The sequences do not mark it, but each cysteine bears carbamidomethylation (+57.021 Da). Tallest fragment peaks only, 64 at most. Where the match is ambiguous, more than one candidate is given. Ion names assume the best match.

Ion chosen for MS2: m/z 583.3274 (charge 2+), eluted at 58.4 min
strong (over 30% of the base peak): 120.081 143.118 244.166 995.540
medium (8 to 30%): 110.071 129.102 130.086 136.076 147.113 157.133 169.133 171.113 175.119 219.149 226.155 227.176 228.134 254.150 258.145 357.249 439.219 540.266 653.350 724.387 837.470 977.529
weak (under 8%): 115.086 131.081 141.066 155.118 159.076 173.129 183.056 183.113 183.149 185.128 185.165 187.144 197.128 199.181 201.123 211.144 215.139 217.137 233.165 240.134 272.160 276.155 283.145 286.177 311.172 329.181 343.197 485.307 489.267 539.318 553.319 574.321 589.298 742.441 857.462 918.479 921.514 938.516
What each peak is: 129.102 y1-H2O; 130.086 y1-NH3; 131.081 internal GT-CO; 136.076 imm Y; 141.066 internal GT-H2O; 143.118 a2; 147.113 y1; 157.133 internal LA-CO; 159.076 internal GT; 171.113 b2; 185.128 internal LA; 187.144 internal TL-CO; 197.128 internal TL-H2O; 215.139 internal TL; 228.134 b3; 254.150 internal IGT-H2O; 258.145 y2-H2O; 272.160 internal IGT; 276.155 y2; 286.177 internal TLA; 311.172 b4-H2O; 329.181 b4; 343.197 internal GTLA; 439.219 y3; 489.267 y9-H2O++; 540.266 y4; 574.321 precursor-H2O++; 653.350 y5; 724.387 y6; 837.470 y7; 938.516 y8; 977.529 y9-H2O; 995.540 y9
Peptide matches:
- GIGTLALTYEK	confident
Mods: none
Theoretical neutral mass: 1164.6390 Da
Matched intensity: 58%
Cleavages seen: 9 of 10
Precursor neutral mass: 1164.640 Da

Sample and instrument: The peptides come from proteins digested with trypsin. The fragmentation method was HCD, and the measurements were made on Orbitrap Exploris 480.